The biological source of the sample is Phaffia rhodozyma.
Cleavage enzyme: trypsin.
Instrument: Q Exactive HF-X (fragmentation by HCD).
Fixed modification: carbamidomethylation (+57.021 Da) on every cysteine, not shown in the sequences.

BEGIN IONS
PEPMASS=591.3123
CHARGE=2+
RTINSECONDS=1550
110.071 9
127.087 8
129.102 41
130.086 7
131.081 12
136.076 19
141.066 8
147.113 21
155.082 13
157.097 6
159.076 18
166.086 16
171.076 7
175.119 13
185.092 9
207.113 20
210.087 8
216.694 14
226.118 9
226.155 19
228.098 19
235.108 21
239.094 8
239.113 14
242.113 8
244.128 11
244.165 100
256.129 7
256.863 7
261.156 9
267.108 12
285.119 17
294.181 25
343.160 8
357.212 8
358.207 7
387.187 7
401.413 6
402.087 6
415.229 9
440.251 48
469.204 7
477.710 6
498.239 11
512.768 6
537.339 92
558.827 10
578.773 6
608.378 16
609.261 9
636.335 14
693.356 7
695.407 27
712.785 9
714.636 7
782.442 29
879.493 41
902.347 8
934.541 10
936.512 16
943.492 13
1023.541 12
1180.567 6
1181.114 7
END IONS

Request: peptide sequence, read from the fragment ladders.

From precursor m/z 591.3123 and charge 2+, the neutral mass comes to 1180.610 Da.

y ions: C-terminus first, starting mass water plus a proton (19.018):
y1 147.113: +128.095 = K
y2 244.165: +97.052 = P
y? 537.339: +293.174 = maybe H + R; order not shown
y? 608.378: +71.039 = A
y? 695.407: +87.029 = S
y? 782.442: +87.035 = S
y? 879.493: +97.051 = P
y? 936.512: +57.019 = G
y? 1023.541: +87.029 = S
How far from the last y ion to MH+? 158.08 = maybe A + S, or G + T; order not shown

From these steps alone: [gap 158.08]SGPSSA[gap 293.174]PK.

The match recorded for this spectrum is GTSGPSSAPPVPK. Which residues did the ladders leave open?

GT accounts for the 158.08 gap (calc. 158.069).
PPV accounts for the 293.174 gap (calc. 293.174).
The peptide's calculated mass is 1180.609 Da.

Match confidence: secure
Annotation:
mz,ion
147.113,y1
244.165,y2
537.339,y5
608.378,y6
695.407,y7
782.442,y8
879.493,y9
440.251,y9++
936.512,y10
1023.541,y11
159.076,b2
129.102,y1-H2O
130.086,y1-NH3
226.155,y2-H2O
141.066,b2-H2O
228.098,b3-H2O
285.119,b4-H2O
469.204,b6-H2O
131.081,a2
127.087,GP-CO internal
155.082,GP internal
157.097,PS-CO internal
185.092,PS internal
242.113,SGP internal
256.129,SAP internal
294.181,PPV internal
343.160,TSGP internal